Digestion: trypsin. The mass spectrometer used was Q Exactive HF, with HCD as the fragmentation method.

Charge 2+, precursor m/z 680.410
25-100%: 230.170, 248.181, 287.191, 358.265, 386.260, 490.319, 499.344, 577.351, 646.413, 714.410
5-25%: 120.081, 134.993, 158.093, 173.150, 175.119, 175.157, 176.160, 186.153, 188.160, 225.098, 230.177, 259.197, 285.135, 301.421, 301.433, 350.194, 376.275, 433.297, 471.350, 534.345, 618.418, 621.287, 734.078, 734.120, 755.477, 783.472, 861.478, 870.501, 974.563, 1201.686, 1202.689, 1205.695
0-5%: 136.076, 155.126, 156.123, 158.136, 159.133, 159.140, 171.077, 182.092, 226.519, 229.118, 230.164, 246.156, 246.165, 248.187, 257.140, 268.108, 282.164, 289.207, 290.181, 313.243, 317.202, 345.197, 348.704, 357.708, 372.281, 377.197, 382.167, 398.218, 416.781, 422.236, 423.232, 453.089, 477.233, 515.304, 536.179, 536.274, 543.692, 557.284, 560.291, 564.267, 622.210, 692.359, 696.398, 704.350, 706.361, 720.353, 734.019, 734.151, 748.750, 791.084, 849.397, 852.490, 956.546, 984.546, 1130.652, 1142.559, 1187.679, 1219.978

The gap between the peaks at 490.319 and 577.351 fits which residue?
gap=87.032; residue=serine (S); residue mass=87.032

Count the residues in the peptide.
Number of residues: 9.

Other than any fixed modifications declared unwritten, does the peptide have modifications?
Yes. Modification list: a TMT 6/10/11-plex tag on the N-terminus and a TMT 6/10/11-plex tag on K9.

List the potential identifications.
[+229.1629]-GVLFHSGGK[+229.1629] (prob. 99%)

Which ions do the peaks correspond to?
  376.28 y1
  433.30 y2
  490.32 y3
  577.35 y4
  714.41 y5
  357.71 y5²⁺
  861.48 y6
  974.56 y7
  287.19 b1
  386.26 b2
  499.34 b3
  646.41 b4
  783.47 b5
  870.50 b6
  984.55 b8
  696.40 y5-H2O
  348.70 y5-H2O²⁺
  422.24 y6-H2O²⁺
  956.55 y7-H2O
  852.49 b6-H2O
  259.20 a1
  358.27 a2
  471.35 a3
  618.42 a4
  755.48 a5
  225.10 int(HS)
  257.14 int(FH-CO)
  285.14 int(FH)
  398.22 int(LFH)
  120.08 imm F
  230.17 intact tag

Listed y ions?
y1, y2, y3, y4, y5, y6 and y7.